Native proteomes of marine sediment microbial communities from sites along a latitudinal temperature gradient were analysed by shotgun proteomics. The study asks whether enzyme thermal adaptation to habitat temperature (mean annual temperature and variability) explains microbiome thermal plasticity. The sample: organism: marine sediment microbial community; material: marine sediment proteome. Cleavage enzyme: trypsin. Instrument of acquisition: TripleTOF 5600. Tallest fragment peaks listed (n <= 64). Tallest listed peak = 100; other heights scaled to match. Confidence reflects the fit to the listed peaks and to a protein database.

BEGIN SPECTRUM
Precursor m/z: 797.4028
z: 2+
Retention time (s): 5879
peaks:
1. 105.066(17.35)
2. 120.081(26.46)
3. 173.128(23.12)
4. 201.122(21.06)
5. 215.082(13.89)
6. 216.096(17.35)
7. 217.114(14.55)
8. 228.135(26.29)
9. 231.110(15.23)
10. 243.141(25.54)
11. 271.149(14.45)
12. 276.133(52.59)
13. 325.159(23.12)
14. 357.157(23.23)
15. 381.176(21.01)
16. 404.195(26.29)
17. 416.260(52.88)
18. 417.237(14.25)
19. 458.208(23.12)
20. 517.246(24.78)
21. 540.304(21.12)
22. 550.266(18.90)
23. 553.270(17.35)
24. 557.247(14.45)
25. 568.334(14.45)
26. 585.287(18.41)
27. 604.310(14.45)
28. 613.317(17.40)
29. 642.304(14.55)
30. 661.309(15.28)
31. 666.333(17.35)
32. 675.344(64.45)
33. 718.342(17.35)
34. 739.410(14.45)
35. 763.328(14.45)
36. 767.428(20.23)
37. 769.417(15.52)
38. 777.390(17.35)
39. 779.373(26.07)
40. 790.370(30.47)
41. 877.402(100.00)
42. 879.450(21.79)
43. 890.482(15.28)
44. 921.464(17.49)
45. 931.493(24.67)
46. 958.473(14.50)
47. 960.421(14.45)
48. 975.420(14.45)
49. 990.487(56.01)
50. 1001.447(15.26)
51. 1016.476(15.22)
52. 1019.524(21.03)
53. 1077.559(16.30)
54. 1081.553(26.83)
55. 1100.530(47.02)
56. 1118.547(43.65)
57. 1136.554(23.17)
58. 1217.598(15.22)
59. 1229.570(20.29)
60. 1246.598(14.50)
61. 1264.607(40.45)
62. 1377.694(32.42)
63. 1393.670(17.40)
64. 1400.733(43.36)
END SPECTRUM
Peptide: TVFQQISDGSDQIR
Assignment confidence: 0.65
Also possible: TVFQQISDGSDQLR, 0.25
The I/L forms fit the peaks equally well.
Neutral mass: 1592.791 Da
Annotated peaks (first sequence):
- 120.081: imm(F)
- 173.128: a2
- 201.122: b2
- 404.195: int(FQQ)
- 416.260: y3
- 604.310: b5
- 675.344: y6
- 790.370: y7
- 877.402: y8
- 958.473: b9-18
- 990.487: y9
- 1100.530: y10-18
- 1118.547: y10
- 1229.570: y11-17
- 1246.598: y11
- 1393.670: y12